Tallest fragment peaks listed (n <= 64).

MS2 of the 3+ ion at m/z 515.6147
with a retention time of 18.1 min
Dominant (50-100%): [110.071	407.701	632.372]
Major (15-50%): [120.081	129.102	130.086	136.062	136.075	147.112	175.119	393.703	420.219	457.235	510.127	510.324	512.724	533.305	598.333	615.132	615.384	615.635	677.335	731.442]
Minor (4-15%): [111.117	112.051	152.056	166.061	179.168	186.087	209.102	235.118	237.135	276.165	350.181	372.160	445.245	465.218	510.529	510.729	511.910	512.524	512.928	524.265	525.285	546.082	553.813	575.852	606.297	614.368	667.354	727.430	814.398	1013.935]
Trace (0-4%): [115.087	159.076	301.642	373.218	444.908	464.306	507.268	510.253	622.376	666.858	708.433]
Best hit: (+27.99)-ALHAQGAHVVLSGTR [fairly confident]
Modifications: formylation on the N-terminus | Precursor error: +0.2 ppm | Backbone bonds with an ion: 10 of 14 | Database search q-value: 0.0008 | Neutral mass: 1543.822 Da | Order not shown by the fragments: A1-L2, A4-G6, S12-G13
Peak labels: 110.071 is immonium H; 159.076 is internal-GT; 175.119 is y1; 186.087 is internal-QG; 209.102 is internal-HA; 237.135 is internal-HV; 276.165 is y2; 350.181 is b3; 407.701 is b8^2+; 420.219 is y4; 444.908 is y13^3+; 457.235 is b9^2+; 533.305 is y5; 598.333 is y12^2+; 606.297 is b6; 632.372 is y6; 666.858 is y13^2+; 677.335 is b7; 731.442 is y7; 814.398 is b8

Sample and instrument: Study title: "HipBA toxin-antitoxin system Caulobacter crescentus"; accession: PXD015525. Organism(s): Caulobacter vibrioides NA1000. Experimental condition: strain: NA1000; material: cells; genotype: wild type; time: exponential phase; medium: PYE; extract: SCX fraction, IMAC phosphopeptide enrichment. The enzyme used for digestion was trypsin. Fragment spectra were generated by HCD and measured on Q Exactive.